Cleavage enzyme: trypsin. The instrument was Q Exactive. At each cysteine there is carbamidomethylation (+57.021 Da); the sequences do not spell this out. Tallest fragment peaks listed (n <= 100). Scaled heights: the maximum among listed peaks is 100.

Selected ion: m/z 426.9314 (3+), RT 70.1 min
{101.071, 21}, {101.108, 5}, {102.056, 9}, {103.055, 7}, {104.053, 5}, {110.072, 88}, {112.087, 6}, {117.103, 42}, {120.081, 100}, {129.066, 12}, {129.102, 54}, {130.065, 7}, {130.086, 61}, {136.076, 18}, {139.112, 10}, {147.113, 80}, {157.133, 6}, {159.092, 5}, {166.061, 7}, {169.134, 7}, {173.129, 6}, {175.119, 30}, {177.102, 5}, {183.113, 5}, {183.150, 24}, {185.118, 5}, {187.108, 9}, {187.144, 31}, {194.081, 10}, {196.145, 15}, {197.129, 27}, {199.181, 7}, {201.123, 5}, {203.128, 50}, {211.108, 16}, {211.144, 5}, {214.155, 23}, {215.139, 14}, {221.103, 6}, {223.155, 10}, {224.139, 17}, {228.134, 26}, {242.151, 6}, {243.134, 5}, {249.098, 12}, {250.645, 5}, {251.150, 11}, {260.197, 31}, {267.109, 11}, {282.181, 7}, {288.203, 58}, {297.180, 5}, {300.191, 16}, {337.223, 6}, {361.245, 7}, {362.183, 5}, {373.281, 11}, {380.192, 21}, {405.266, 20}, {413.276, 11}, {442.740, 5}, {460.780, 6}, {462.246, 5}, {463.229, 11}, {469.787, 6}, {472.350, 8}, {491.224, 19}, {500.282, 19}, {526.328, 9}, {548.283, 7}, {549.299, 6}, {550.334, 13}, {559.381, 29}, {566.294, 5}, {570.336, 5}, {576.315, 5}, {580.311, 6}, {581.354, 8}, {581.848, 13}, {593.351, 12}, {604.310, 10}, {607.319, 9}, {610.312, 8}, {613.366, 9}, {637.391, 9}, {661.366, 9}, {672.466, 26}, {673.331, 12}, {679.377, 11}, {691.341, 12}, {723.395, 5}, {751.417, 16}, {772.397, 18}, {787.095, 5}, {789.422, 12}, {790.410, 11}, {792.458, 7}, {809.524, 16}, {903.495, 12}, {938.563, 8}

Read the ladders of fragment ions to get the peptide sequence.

Given a precursor m/z of 426.9314 and a charge of 3+, the neutral mass equals 1277.772 Da.

y series, reading in from the C-terminus, initial value water plus a proton (19.018):
y1 147.113: +128.095 = K
y2 260.197: +113.084 = L/I
y3 373.281: +113.084 = L/I
y4 472.350: +99.069 = V
y5 559.381: +87.031 = S
y6 672.466: +113.085 = L/I
y7 809.524: +137.058 = H
y8 938.563: +129.039 = E
MH+ minus the last y ion: 340.22 = a gap, left open

b ions read from the N-terminal end; the starting point is a proton (1.007):
b2 228.134: +227.127 = a gap consistent with A + R, or L/I + N, or Q + V
b 607.319: +379.185 = a gap, left open

Given the precursor mass, the b ion at 228.134 and the y ion at 938.563 break bonds that are 113.09 apart: L/I

Putting the steps together: [gap 227.127]LEHLSVLLK. This is not a full sequence. Read L as L or I.

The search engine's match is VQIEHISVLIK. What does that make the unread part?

The gap of 227.127 is VQ, calculated 227.127.
The peptide's calculated mass is 1277.771 Da.

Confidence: 99%
Interpreted peaks:
147.113	y1
260.197	y2
373.281	y3
187.144	y3^2
472.350	y4
559.381	y5
672.466	y6
809.524	y7
405.266	y7^2
938.563	y8
469.787	y8^2
526.328	y9^2
228.134	b2
607.319	b5
129.102	y1-H2O
130.086	y1-NH3
460.780	y8-H2O^2
581.354	y10-H2O^2
581.848	y10-NH3^2
211.108	b2-NH3
789.422	b7-H2O
790.410	b7-NH3
282.181	ISV-H2O internal
300.191	ISV internal
362.183	IEH-H2O internal
380.192	IEH internal
413.276	ISVL internal
101.071	imm Q
101.108	imm K
102.056	imm E
110.072	imm H